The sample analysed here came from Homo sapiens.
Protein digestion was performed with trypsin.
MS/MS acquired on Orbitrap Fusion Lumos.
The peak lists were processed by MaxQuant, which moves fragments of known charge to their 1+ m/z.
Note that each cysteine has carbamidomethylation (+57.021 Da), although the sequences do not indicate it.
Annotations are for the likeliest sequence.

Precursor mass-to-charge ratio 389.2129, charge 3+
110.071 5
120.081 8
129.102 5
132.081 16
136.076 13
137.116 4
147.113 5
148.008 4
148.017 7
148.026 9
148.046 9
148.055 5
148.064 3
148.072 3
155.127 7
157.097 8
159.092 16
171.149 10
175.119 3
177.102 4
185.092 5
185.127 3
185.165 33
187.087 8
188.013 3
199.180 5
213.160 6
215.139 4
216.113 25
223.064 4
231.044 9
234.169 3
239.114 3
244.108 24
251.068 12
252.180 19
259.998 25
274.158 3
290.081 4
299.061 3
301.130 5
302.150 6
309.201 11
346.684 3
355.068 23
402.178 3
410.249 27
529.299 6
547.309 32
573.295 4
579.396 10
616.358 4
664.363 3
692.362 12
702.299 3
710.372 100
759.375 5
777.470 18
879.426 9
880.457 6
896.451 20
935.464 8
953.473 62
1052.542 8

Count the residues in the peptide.
The peptide is 10 residues long.

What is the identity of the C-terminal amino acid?
Lysine, written K.

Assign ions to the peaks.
{"155.127": "y1 +K(+8)", "252.180": "y2 +P", "309.201": "y3 +G", "410.249": "y4 +T", "547.309": "y5 +H", "274.158": "y5^2", "710.372": "y6 +Y", "896.451": "y7 +W", "953.473": "y8 +G", "1052.542": "y9 +V", "213.160": "b2 +IV", "137.116": "y1-H2O", "234.169": "y2-H2O", "529.299": "y5-H2O", "692.362": "y6-H2O", "346.684": "y6-H2O^2", "879.426": "y7-NH3", "935.464": "y8-H2O", "185.165": "a2", "129.102": "VG-CO internal", "157.097": "VG internal", "216.113": "GW-CO internal", "239.114": "HT internal", "244.108": "GW internal", "301.130": "YH internal", "402.178": "YHT internal", "110.071": "H immonium", "136.076": "Y immonium", "159.092": "W immonium"}

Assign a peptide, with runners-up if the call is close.
IVGWYHTGPK(+8), probability 99%

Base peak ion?
It is y6 at m/z 710.372: the last 6 residues (YHTGPK), charge 1+.

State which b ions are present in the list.
b2.

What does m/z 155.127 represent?
Identity of m/z 155.127: y1 - the last residue (K), charge 1+.